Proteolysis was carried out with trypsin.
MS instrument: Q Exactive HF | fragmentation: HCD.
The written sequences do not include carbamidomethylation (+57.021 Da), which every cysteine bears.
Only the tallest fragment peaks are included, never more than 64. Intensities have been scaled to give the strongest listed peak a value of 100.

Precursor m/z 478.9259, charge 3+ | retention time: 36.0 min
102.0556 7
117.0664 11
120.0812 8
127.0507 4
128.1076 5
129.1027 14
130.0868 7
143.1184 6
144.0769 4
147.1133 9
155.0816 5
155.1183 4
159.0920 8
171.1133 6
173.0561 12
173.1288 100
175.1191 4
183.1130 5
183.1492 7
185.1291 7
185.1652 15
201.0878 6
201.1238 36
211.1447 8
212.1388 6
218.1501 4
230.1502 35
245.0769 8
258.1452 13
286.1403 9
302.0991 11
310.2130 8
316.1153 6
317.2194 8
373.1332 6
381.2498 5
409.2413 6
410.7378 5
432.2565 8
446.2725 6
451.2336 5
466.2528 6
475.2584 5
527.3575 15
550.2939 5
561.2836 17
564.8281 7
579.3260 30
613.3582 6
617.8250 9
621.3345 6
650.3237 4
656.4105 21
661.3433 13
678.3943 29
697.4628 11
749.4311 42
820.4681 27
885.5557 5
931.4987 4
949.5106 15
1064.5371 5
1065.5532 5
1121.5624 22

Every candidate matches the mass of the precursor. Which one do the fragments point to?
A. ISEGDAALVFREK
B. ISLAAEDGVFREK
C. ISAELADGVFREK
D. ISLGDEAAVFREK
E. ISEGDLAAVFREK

ISLGDEAAVFREK, listed as D. Matched b and y ions: 7 for A, 9 for B, 7 for C, 15 for D and 10 for E.

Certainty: 99%
Matched peaks:
| m/z | ion |
|---|---|
| 102.0556 | imm E |
| 120.0812 | imm F |
| 129.1027 | y(1)-H2O |
| 130.0868 | y(1)-NH3 |
| 143.1184 | internal LG-CO |
| 147.1133 | y(1) |
| 171.1133 | internal LG |
| 173.0561 | internal GD |
| 173.1288 | a(2) |
| 183.1130 | b(2)-H2O |
| 201.0878 | internal EA |
| 201.1238 | b(2) |
| 245.0769 | internal DE |
| 258.1452 | y(2)-H2O |
| 286.1403 | internal LGD |
| 302.0991 | internal GDE |
| 316.1153 | internal DEA |
| 373.1332 | internal GDEA |
| 410.7378 | y(7)++ |
| 432.2565 | y(3) |
| 466.2528 | y(8)-H2O++ |
| 475.2584 | y(8)++ |
| 561.2836 | y(10)++ |
| 579.3260 | y(4) |
| 617.8250 | y(11)++ |
| 661.3433 | y(12)++ |
| 678.3943 | y(5) |
| 749.4311 | y(6) |
| 820.4681 | y(7) |
| 931.4987 | y(8)-H2O |
| 949.5106 | y(8) |
| 1064.5371 | y(9) |
| 1121.5624 | y(10) |